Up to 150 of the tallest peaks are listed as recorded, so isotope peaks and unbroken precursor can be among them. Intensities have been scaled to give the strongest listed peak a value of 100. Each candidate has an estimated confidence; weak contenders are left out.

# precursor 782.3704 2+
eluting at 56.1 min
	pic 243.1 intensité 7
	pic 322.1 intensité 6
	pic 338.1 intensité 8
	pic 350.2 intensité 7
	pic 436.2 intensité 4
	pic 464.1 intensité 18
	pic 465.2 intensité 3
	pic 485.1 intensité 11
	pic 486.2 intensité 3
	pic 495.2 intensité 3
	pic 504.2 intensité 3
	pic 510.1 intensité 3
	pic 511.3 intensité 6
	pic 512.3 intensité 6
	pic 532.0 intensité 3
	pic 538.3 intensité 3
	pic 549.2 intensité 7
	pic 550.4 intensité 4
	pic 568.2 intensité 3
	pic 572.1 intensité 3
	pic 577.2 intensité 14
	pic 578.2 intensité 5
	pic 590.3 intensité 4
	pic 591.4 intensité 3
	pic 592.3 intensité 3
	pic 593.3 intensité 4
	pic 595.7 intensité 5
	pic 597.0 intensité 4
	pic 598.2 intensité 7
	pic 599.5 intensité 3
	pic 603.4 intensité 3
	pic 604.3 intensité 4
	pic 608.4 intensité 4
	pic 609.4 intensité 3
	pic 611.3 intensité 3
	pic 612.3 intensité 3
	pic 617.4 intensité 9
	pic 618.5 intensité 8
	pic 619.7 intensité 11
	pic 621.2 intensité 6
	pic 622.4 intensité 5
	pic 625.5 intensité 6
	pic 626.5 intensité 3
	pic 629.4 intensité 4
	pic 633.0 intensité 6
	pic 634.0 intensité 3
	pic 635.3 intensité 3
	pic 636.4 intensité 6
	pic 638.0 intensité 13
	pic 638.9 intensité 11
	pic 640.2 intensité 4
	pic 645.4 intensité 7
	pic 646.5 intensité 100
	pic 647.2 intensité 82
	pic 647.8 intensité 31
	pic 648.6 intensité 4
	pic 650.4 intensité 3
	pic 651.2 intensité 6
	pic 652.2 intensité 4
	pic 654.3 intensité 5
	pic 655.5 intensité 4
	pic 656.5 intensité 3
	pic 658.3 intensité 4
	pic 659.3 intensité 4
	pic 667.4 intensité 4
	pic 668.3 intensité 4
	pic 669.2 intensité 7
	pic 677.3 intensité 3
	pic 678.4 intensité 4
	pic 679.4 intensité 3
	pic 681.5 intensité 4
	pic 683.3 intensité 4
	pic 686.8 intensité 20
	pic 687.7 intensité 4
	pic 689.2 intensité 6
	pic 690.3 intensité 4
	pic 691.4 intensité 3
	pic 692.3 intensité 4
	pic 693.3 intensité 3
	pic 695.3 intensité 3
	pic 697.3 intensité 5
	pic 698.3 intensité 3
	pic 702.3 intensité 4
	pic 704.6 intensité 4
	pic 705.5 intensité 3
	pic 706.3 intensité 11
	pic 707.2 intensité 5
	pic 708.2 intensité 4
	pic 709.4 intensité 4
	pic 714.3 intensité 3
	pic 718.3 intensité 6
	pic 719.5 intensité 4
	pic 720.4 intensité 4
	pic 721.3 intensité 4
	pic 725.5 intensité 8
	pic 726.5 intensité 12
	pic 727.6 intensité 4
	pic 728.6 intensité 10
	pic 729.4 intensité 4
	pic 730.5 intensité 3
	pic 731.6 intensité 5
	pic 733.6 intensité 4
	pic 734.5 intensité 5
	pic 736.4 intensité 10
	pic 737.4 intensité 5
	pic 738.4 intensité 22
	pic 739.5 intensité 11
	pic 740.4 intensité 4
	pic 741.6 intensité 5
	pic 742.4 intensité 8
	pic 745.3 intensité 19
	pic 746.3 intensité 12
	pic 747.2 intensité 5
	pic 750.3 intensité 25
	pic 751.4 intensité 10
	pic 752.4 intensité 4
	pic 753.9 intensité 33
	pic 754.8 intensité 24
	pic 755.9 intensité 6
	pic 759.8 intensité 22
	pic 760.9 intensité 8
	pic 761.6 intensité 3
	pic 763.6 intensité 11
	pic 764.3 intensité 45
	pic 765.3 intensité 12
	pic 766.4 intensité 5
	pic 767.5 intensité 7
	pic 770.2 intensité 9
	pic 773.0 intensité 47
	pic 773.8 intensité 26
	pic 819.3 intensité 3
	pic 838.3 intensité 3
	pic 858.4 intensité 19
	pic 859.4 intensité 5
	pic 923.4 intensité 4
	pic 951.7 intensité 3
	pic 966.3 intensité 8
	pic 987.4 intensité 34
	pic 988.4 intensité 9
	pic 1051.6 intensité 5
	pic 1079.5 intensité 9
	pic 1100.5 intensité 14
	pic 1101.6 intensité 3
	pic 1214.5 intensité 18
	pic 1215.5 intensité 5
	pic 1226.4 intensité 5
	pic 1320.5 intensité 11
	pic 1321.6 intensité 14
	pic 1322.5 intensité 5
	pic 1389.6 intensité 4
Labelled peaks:
y2+	338.1
y3+	485.1
y4+	598.2
y5+	745.3
y6+	858.4
y7+	987.4
y8+	1100.5
y9+	1214.5
b3+	464.1
b4+	577.2
b5+	706.3
b6+	819.3
b7+	966.3
b8+	1079.5
b9+	1226.4
b10+	1389.6
a2+	322.1
a3+	436.2
a4+	549.2
p-H2O++	773.0
b3+ 13C	465.2
y3+ 13C	486.2
b4+ 13C	578.2
b5+ 13C	707.2
y5+ 13C	746.3
y6+ 13C	859.4
y7+ 13C	988.4
y8+ 13C	1101.6
y9+ 13C	1215.5
Hits:
* (+26)-C(cam)YNIELM(ox)LFYR (90%)
Modified residues: an acetaldehyde adduct on the N-terminus, carbamidomethylation on C1 and oxidation on M7
Monoisotopic mass: 1562.7262 Da
Share of listed intensity explained: 24%
Backbone bonds with an ion: 9 of 10
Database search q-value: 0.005
Measured neutral mass: 1562.726 Da
Order not shown by the fragments: C1-Y2

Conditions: Experimental condition: run type: standard; material: synthetic tryptic peptide pool. The instrument was Orbitrap Fusion ETD, and the fragmentation method was CID. Low-resolution MS/MS; allow 0.5 m/z on fragment masses. Sample: chemically synthesised peptides.